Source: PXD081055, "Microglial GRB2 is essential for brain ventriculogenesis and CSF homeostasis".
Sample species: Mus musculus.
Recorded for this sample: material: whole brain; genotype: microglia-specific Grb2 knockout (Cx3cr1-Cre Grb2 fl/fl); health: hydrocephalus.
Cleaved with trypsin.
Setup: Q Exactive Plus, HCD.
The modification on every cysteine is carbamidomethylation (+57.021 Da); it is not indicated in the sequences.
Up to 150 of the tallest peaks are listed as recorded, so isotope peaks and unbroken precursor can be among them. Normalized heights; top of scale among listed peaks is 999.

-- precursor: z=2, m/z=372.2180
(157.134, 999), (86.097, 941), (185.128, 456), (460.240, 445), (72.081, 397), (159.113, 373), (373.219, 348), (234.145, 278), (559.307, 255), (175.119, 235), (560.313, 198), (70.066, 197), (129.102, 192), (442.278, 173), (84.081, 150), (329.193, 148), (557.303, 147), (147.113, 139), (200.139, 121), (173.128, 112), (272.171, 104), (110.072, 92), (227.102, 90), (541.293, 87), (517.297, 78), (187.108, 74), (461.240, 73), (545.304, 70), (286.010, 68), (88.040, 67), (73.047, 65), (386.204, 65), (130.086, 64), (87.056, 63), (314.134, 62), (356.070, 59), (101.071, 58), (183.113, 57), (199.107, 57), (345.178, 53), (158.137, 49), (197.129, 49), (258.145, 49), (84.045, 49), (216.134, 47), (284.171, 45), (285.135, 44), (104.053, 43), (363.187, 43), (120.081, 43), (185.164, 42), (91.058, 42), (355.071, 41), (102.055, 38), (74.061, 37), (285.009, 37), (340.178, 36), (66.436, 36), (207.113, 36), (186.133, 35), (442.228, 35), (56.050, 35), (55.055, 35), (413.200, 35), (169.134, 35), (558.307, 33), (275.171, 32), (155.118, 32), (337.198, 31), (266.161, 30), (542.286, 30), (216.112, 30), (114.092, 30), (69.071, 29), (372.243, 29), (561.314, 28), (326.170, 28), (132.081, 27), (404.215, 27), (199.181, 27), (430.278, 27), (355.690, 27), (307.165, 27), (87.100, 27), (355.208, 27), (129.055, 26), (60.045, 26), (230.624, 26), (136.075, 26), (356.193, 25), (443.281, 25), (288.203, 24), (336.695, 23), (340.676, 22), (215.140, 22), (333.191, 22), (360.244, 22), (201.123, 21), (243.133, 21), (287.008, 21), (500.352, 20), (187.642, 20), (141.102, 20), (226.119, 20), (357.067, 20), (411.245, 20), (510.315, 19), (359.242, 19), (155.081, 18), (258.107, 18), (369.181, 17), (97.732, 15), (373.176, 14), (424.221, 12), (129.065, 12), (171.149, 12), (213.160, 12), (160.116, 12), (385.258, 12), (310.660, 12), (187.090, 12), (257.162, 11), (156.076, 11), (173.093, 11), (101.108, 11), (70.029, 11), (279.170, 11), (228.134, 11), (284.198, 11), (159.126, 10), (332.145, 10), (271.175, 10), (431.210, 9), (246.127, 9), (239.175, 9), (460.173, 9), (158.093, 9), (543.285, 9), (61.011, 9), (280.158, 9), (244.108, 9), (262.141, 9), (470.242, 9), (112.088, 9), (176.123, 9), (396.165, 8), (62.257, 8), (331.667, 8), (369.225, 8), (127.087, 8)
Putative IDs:
- AIVPESK | 0.99
Modifications: none; Chemical formula: C33H58N8O11; Monoisotopic mass: 742.4225 Da; Mass error: -1.4 ppm; Bond coverage: 5 of 6; Protein's organism: Mus musculus; Precursor neutral mass: 742.421 Da
Assignments:
m/z 60.045: imm. S
m/z 70.066: imm. P
m/z 72.081: imm. V
m/z 84.045: imm. E-18
m/z 84.081: imm. K-17
m/z 86.097: imm. L/I
m/z 87.100: imm. L/I+i
m/z 101.108: imm. K
m/z 102.055: imm. E
m/z 129.102: y1-18
m/z 130.086: y1-17
m/z 147.113: y1
m/z 157.134: a2
m/z 158.137: a2+i
m/z 169.134: int VP-28
m/z 185.128: b2
m/z 185.164: int IV-28
m/z 186.133: b2+i
m/z 197.129: int VP
m/z 199.107: int PE-28
m/z 213.160: int IV
m/z 216.134: y2-18
m/z 227.102: int PE
m/z 230.624: y4^2
m/z 234.145: y2
m/z 280.158: y5^2
m/z 284.198: b3
m/z 314.134: int PES
m/z 326.170: int VPE
m/z 345.178: y3-18
m/z 363.187: y3
m/z 413.200: int VPES
m/z 442.228: y4-18
m/z 460.240: y4
m/z 461.240: y4+i
m/z 541.293: y5-18
m/z 542.286: y5-17
m/z 543.285: y5-17+i
m/z 559.307: y5